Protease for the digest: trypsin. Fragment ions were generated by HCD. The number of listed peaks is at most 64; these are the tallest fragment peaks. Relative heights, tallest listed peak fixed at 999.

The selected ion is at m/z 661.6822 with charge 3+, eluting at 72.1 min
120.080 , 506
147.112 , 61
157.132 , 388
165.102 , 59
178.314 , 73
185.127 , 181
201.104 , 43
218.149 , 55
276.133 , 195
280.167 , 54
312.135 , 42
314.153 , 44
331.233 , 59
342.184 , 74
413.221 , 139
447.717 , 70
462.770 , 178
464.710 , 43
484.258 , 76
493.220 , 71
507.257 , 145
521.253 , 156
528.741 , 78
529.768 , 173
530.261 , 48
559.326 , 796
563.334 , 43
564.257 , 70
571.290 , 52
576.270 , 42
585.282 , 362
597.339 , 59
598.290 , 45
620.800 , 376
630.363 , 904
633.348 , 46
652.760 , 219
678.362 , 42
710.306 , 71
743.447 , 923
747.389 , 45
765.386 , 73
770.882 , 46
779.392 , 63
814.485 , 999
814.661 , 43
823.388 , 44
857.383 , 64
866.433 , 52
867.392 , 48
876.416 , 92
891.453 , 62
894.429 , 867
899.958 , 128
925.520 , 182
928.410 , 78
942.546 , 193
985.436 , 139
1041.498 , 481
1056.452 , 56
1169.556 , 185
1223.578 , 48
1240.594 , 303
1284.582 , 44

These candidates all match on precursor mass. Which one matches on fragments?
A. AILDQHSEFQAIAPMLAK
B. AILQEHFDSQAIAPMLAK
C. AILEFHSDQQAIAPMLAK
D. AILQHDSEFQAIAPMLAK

AILQHDSEFQAIAPMLAK, labeled D. Totals of matched b and y ions: 21 for A, 18 for B, 17 for C and 23 for D.

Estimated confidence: 99%
Interpreted peaks: imm. F (120.080), y1 (147.112), a2 (157.132), b2 (185.127), y2 (218.149), int FQ (276.133), y5^2 (280.167), y3 (331.233), int PML (342.184), int IAPM (413.221), b8^2 (447.717), b9^2 (521.253), y5 (559.326), b5 (563.334), b10^2 (585.282), b11^2 (620.800), y6 (630.363), b6 (678.362), y7 (743.447), b7 (765.386), y14-17^2 (770.882), y14^2 (779.392), y8 (814.485), a8 (866.433), b8-18 (876.416), y16-17^2 (891.453), b8 (894.429), y16^2 (899.958), y9-17 (925.520), y9 (942.546), b9 (1041.498), b10 (1169.556), b11 (1240.594)